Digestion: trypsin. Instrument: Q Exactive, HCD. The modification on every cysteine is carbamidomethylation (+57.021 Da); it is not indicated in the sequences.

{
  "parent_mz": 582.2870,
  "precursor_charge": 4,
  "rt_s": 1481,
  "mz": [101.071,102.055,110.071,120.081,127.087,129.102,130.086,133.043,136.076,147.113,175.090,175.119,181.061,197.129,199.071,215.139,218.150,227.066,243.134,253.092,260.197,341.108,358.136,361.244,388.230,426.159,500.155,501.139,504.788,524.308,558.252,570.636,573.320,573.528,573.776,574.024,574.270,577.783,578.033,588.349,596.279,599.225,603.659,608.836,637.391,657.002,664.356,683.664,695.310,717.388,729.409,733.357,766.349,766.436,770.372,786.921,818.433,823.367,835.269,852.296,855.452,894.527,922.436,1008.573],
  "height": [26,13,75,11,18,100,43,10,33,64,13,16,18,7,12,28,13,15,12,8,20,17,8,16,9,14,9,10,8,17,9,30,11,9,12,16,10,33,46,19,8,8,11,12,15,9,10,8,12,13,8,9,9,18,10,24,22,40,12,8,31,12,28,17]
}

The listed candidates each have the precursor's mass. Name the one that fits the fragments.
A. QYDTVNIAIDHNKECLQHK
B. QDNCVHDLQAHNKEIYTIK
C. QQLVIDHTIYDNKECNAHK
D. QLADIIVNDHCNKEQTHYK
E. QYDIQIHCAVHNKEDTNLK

Candidate B: QDNCVHDLQAHNKEIYTIK.

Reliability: very strong, 99%
Marked peaks: 101.071 (a1+), 102.055 (immonium E), 110.071 (immonium H), 129.102 (y1-H2O+), 130.086 (y1-NH3+), 133.043 (immonium C(cam)), 136.076 (immonium Y), 147.113 (y1+), 197.129 (TI-H2O internal), 215.139 (TI internal), 227.066 (b2-NH3+), 243.134 (EI internal), 253.092 (HD internal), 260.197 (y2+), 341.108 (b3-NH3+), 358.136 (b3+), 361.244 (y3+), 426.159 (b7-H2O++), 500.155 (b4-H2O+), 501.139 (b4-NH3+), 504.788 (y8++), 524.308 (y4+), 570.636 (y14+++), 573.320 (y9++), 577.783 (p-H2O++++), 578.033 (p-NH3++++), 599.225 (b5-H2O+), 603.659 (y15+++), 608.836 (y10++), 637.391 (y5+), 657.002 (y16+++), 664.356 (y11-NH3++), 729.409 (y12++), 733.357 (y18+++), 766.436 (y6+), 786.921 (y13++), 852.296 (b7-NH3+), 855.452 (y14++), 894.527 (y7+), 1008.573 (y8+)